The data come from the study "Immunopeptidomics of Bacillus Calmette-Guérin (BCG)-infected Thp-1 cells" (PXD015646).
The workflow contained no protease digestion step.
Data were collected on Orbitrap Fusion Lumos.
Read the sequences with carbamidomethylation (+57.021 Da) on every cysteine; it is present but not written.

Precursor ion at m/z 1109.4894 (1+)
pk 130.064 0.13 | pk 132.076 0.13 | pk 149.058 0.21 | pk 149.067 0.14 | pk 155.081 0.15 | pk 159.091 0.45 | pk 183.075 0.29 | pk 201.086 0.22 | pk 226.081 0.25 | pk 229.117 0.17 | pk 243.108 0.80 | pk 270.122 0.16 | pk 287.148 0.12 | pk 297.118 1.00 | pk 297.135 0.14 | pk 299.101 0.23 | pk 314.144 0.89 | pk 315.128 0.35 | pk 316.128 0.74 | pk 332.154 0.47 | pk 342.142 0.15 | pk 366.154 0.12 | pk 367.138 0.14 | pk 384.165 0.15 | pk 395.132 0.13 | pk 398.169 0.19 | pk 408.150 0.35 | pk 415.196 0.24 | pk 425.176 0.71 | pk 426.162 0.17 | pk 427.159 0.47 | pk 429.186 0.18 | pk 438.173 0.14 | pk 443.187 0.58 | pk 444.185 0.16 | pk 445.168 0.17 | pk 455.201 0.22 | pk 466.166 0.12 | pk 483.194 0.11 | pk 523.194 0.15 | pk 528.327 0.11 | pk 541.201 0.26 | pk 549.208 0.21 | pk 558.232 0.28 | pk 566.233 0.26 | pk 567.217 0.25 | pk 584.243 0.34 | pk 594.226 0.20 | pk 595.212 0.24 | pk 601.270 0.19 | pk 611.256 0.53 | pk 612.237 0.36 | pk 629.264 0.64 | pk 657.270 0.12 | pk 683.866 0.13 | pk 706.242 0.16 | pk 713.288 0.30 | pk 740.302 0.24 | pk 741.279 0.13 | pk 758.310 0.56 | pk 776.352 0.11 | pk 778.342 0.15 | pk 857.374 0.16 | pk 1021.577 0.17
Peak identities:
mz,ion
201.086,b2+
315.128,b3+
443.187,b4+
629.264,b5+
758.310,b6+
857.374,b7+
778.342,y6-NH3+
425.176,b4-H2O+
426.162,b4-NH3+
611.256,b5-H2O+
612.237,b5-NH3+
740.302,b6-H2O+
741.279,b6-NH3+
601.270,a5+
314.144,internal ANQ
415.196,internal WEV
429.186,internal NQW
444.185,internal QWE
558.232,internal NQWE
159.091,Imm-W
Likeliest peptide: EANQWEVAY [high]
Elemental formula: C50H68N12O17
Calculated mass: 1108.4825 Da
Precursor error: -0.4 ppm
Explained intensity: 40%
Cleavages seen: 6 of 8
Order taken from the database: E1-A2, A8-Y9